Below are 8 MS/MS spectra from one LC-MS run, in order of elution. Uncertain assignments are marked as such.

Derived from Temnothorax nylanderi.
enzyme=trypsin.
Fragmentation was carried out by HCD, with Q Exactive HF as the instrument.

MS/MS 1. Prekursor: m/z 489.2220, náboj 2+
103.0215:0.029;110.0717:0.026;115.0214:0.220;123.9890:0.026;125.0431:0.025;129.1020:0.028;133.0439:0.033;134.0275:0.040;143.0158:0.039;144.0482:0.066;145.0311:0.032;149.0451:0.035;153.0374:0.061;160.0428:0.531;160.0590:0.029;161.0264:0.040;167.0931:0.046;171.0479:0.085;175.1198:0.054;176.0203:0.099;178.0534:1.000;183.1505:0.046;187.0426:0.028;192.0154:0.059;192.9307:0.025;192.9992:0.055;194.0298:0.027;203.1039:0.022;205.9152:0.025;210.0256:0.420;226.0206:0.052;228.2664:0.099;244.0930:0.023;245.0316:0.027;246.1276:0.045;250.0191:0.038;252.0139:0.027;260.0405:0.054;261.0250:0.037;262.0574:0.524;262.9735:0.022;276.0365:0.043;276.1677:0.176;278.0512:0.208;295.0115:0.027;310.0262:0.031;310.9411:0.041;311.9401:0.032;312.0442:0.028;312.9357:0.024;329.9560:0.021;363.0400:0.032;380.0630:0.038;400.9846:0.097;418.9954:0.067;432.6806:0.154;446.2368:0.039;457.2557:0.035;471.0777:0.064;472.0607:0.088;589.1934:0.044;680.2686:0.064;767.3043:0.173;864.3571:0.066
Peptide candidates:
* LPSC(cam)EDTR, 85%
PTMs: carbamidomethylation on C4
Chemical formula: C38H64N12O16S
Calculated mass: 976.4284 Da
Peak assignments: 175.1198 (y(1)) | 276.1677 (y(2)) | 680.2686 (y(5)) | 767.3043 (y(6)) | 864.3571 (y(7)) | 432.6806 (y(7)^2+) | 183.1505 (a(2)) | 133.0439 (C(cam) immonium)

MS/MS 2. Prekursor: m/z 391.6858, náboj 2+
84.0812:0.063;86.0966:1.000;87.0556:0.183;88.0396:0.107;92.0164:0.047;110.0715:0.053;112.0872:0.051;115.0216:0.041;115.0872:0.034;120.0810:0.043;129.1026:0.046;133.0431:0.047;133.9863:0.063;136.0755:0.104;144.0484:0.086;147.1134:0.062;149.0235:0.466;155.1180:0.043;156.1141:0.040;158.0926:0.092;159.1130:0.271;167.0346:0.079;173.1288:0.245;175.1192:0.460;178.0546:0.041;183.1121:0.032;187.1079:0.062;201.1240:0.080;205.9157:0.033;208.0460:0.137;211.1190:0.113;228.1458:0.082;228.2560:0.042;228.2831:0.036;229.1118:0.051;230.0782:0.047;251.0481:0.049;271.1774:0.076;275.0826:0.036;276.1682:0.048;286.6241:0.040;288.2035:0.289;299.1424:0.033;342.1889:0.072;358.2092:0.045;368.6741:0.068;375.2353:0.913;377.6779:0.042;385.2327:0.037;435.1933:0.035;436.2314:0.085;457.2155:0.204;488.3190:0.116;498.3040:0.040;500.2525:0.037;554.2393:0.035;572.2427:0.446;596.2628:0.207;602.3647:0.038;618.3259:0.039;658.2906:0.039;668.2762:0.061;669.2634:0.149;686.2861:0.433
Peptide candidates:
* SVC(cam)GGFR, 35%
Peak assignments: 175.1192 (y(1)) | 436.2314 (y(4)) | 596.2628 (y(5)) | 187.1079 (b(2)) | 158.0926 (y(1)-NH3) | 159.1130 (a(2)) | 112.0872 (R-NH3 immonium) | 120.0810 (F immonium) | 133.0431 (C(cam) immonium)

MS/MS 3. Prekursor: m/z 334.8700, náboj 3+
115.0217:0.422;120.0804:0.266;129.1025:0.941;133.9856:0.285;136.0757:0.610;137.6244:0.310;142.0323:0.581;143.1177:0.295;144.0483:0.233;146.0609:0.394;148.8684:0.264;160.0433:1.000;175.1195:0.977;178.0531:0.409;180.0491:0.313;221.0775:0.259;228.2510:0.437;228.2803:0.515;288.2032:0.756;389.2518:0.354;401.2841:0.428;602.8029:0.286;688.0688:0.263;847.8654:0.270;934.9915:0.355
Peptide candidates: no confident match

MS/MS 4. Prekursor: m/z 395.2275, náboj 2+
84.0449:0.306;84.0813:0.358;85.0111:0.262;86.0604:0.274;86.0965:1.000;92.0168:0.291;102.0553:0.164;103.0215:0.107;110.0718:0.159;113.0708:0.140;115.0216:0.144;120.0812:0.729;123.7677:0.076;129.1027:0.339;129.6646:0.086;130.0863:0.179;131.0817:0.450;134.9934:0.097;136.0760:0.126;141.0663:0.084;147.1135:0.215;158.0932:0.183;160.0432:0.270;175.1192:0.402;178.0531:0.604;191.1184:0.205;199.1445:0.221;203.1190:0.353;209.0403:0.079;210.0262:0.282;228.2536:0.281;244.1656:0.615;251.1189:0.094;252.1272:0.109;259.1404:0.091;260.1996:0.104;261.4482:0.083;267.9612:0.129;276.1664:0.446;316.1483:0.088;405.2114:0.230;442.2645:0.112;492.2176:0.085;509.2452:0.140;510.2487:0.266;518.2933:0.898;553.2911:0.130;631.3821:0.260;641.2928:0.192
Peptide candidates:
* TLGLETR, 60%
Peak assignments: 175.1192 (y(1)) | 276.1664 (y(2)) | 405.2114 (y(3)) | 518.2933 (y(4)) | 158.0932 (y(1)-NH3) | 259.1404 (y(2)-NH3) | 244.1656 (a(3)) | 84.0449 (E-H2O immonium) | 86.0965 (L/I immonium) | 102.0553 (E immonium)

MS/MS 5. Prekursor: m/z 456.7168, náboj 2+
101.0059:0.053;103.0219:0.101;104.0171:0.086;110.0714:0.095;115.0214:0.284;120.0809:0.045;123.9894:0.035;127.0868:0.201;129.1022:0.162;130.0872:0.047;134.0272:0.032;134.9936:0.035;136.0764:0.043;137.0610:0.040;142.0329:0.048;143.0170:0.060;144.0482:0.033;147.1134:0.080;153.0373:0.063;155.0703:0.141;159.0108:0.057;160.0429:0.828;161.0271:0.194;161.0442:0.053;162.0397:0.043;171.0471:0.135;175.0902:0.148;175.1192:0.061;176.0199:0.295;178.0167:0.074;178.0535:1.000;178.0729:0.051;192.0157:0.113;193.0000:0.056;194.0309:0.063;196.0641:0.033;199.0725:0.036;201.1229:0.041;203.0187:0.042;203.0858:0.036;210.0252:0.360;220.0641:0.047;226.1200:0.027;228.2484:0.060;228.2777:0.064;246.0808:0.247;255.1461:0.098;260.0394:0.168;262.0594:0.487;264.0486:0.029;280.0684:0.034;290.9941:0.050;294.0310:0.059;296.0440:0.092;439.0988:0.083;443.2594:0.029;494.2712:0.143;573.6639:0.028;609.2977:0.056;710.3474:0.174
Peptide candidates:
* AMTDYGVR, 65%
Peak assignments: 175.1192 (y(1)) | 494.2712 (y(4)) | 609.2977 (y(5)) | 710.3474 (y(6)) | 203.0858 (b(2)) | 175.0902 (a(2)) | 136.0764 (Y immonium)

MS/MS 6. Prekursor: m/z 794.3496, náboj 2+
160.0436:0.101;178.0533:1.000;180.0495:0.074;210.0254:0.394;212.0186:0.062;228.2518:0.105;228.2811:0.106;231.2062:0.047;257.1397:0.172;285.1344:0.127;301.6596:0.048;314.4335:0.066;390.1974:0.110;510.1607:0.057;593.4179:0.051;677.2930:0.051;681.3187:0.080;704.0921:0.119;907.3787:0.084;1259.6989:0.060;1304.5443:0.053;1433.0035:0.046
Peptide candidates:
* HFDC(cam)AYIYQNEK, 80%
Peak assignments: 390.1974 (y(3)) | 681.3187 (y(5)) | 285.1344 (b(2)) | 907.3787 (b(7)) | 257.1397 (a(2))

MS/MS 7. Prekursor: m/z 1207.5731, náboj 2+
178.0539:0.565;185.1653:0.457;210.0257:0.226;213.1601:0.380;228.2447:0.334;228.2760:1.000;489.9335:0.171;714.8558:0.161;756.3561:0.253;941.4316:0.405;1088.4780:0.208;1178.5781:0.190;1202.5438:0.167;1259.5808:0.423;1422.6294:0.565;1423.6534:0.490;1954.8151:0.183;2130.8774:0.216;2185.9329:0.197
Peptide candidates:
* VIFTSSNSGVYGNFGQSNYSSAK, 90%
PTMs: none
Chemical formula: C106H156N28O37
Calculated mass: 2413.1186 Da
Peak assignments: 756.3561 (y(7)) | 941.4316 (y(9)) | 1202.5438 (y(11)) | 1422.6294 (y(13)) | 213.1601 (b(2)) | 185.1653 (a(2))

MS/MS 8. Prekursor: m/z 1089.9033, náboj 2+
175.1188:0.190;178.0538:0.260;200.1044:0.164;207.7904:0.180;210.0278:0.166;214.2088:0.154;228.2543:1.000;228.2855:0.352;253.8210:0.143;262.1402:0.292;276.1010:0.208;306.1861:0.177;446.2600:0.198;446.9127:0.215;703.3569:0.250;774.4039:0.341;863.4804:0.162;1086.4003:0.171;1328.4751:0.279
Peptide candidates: no confident match